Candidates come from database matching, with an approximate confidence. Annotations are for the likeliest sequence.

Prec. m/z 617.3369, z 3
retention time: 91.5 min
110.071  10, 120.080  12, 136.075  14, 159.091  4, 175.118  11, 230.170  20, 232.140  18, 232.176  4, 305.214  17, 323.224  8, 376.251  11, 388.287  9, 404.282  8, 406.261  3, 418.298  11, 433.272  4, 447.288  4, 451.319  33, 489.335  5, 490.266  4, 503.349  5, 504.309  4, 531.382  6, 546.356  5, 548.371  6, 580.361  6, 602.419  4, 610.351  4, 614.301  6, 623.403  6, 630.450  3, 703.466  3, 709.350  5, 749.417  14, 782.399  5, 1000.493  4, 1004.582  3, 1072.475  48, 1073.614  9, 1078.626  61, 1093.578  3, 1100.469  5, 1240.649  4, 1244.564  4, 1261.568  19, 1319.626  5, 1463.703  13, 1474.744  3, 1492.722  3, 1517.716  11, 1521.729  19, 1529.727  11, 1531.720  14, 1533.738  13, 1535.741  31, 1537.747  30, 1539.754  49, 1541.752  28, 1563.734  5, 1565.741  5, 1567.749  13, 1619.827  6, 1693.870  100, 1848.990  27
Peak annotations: y1 (451.319) | y3 (623.403) | y7 (1093.578) | y8 (1240.649) | y10 (1474.744) | b1 (376.251) | b2 (447.288) | b3 (610.351) | imm(F) (120.080) | imm(Y) (136.075) | cleaved tag (305.214)
Peptide: (+304.21)-AAYFGIYDTAK(+304.21) with a sodium ion in place of a proton (+21.982 Da); the site is not settled, probability 0.40; another sequence or form, probability 0.60
Measured neutral mass: 1848.989 Da

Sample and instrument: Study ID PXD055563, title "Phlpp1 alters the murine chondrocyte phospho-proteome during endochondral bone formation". The sample material stems from Mus musculus. Conditions of this sample: material: chondrocytes; extract: total protein (unenriched); fraction: 02. Proteins were subjected to digestion with trypsin. The measurements were made on Orbitrap Fusion Lumos.